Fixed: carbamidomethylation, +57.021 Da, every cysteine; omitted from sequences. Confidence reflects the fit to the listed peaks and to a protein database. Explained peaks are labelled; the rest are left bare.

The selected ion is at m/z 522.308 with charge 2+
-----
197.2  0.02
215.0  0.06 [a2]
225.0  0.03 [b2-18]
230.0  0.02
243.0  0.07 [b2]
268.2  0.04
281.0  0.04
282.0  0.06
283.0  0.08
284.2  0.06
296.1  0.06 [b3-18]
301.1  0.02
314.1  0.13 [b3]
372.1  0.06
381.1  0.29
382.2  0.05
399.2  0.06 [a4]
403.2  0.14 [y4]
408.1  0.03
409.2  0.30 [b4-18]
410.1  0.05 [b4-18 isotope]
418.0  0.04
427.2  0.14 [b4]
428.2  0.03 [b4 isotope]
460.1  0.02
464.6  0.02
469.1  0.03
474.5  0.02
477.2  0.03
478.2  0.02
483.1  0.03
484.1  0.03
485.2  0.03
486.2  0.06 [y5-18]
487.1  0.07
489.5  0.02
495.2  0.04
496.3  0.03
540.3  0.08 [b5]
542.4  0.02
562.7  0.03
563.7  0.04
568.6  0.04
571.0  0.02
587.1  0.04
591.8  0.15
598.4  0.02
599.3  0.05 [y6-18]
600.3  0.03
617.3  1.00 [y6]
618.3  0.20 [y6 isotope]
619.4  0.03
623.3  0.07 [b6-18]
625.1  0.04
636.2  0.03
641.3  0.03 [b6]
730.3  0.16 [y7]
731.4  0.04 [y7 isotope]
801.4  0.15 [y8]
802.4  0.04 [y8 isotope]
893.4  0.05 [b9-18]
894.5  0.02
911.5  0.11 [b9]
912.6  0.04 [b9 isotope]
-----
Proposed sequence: ELAILTKAAN
Assignment confidence: 99%
Modified residues: none
Theoretical neutral mass: 1042.6023 Da
Matched intensity: 64%
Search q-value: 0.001
Stretches of unproven order: E1-L2, K7-A9

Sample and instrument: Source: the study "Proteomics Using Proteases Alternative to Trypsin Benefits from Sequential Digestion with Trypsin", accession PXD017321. The origin of the sample is Schizosaccharomyces pombe OY26. Recorded for this sample: strain: oy26; material: whole cell lysate; extract: in-gel digest with AspN. Proteolysis was carried out with Asp-N. Mass spectrometer: LTQ Orbitrap Elite. Fragmentation method: CID. Fragment masses are of low resolution, good to about 0.5 m/z.